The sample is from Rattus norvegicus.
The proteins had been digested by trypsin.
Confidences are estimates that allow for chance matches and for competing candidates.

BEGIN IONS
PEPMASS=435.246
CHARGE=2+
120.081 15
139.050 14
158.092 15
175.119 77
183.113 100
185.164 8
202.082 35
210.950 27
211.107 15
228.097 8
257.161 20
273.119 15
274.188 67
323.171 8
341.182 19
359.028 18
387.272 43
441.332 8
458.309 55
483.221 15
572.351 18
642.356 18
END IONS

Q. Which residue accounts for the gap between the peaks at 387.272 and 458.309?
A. The step is 71.037; alanine (A) has residue mass 71.037 and matches it.

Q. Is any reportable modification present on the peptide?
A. Yes. On the peptide: cyclisation to pyroglutamate on the N-terminus.

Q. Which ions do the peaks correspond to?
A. 175.119 y1, 274.188 y2, 387.272 y3, 458.309 y4, 572.351 y5, 211.107 b2, 483.221 b5, 158.092 y1-NH3, 257.161 y2-NH3, 642.356 y6-NH3, 183.113 a2, 202.082 int(SN), 273.119 int(SNA)

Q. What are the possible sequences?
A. [Gln->pyro-Glu]-QVSNAIVR
Confidence: near certain, 99%
Runners-up: none close

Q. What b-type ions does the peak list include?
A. b2 and b5.